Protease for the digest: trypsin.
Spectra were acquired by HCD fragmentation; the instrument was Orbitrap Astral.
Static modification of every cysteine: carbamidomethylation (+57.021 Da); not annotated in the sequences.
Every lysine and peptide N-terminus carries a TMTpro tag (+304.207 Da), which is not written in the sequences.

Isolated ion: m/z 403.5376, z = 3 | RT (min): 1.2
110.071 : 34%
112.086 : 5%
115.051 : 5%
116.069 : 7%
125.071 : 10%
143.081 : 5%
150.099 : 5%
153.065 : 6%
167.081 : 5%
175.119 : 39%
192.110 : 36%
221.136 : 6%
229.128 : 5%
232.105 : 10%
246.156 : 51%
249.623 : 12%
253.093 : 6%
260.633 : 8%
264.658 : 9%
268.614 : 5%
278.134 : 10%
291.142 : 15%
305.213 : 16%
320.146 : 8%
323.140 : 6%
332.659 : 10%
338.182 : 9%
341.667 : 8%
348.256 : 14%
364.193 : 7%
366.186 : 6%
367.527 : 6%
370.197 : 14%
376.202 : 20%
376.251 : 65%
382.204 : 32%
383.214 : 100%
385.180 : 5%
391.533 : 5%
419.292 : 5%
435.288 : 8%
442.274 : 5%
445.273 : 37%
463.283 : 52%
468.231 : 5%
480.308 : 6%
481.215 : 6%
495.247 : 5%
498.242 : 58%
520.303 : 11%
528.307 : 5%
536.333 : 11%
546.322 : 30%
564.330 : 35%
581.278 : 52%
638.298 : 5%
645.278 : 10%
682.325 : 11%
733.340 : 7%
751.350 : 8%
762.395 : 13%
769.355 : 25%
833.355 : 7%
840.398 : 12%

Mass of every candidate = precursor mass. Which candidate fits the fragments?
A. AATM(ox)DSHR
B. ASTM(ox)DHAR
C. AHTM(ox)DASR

ASTM(ox)DHAR, listed as B. Series b and y, matched ions: 3 for A, 12 for B and 3 for C.

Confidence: very strong, 99%
Identified fragments:
m/z 383.21: y_3
m/z 376.25: b_1
m/z 498.24: y_4
m/z 581.28: y_5-CH4SO
m/z 463.28: b_2
m/z 246.16: y_2
m/z 175.12: y_1
m/z 445.27: b_2-H2O
m/z 192.11: y_3²⁺
m/z 564.33: b_3
m/z 110.07: H immonium
m/z 382.20: precursor-CH4SO³⁺
m/z 546.32: b_3-H2O
m/z 769.36: y_7-CH4SO
m/z 305.21: intact tag
m/z 291.14: y_5-CH4SO²⁺
m/z 348.26: a_1
m/z 762.40: b_5-CH4SO
m/z 249.62: y_4²⁺
m/z 536.33: a_3
m/z 682.33: y_6-CH4SO
m/z 645.28: y_5
m/z 435.29: a_2
m/z 833.36: y_7
m/z 366.19: y_3-NH3
m/z 481.22: y_4-NH3
m/z 253.09: internal DH
m/z 323.14: y_5²⁺
m/z 112.09: R-NH3 immonium
m/z 229.13: y_2-NH3